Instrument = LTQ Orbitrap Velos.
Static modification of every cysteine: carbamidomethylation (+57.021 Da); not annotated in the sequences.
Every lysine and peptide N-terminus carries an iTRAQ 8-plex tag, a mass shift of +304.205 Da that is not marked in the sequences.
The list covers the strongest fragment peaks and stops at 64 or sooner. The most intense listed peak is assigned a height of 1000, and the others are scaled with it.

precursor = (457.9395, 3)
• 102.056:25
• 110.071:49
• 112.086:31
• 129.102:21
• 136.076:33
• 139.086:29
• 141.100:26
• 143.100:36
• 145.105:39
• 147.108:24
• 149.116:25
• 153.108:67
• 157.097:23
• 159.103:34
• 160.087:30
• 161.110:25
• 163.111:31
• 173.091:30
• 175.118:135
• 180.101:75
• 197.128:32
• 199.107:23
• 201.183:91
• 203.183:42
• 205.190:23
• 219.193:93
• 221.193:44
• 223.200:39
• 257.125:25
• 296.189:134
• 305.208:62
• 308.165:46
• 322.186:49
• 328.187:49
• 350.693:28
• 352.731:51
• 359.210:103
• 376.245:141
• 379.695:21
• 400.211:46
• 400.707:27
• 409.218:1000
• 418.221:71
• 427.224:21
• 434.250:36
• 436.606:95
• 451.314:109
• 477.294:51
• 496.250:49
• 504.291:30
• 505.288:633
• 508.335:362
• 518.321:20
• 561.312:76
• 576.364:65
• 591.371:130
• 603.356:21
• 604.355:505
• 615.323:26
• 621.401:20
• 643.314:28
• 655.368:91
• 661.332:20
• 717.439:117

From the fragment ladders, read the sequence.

Precursor neutral mass is 1370.797 Da (m/z 457.9395, charge state 3+).

y ladder (C-terminus first), start = water + proton (19.018):
y1 451.314: +432.296 = K(+304.21)
y2 508.335: +57.021 = G
y3 655.368: +147.033 = M(+15.99)
Between the last y ion and the whole peptide (MH+): 716.44 = residues left unassigned

The b series goes from the N-terminus, and its starting value is a proton (1.007):
b1 376.245: +375.238 = A with the terminal +304.21
b2 505.288: +129.043 = E
b3 604.355: +99.067 = V
b4 717.439: +113.084 = L/I
Remaining mass between the last b ion and MH+ - H2O: 636.35 = residues left unassigned

AEVLM(ox)GK matches; calculated mass 1370.805 Da. The masses do not tell L from I, so that choice is not read from the ladders.

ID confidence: 99%
Marked peaks: b2 = 505.288 | b3 = 604.355 | y2 = 508.335 | b1 = 376.245 | y3-CH4SO++ = 296.189 | y3-CH4SO = 591.371 | b4 = 717.439 | y1 = 451.314 | precursor-CH4SO+++ = 436.606 | y3 = 655.368 | a3 = 576.364 | whole tag = 305.208 | a2 = 477.294 | y3++ = 328.187 | E immonium = 102.056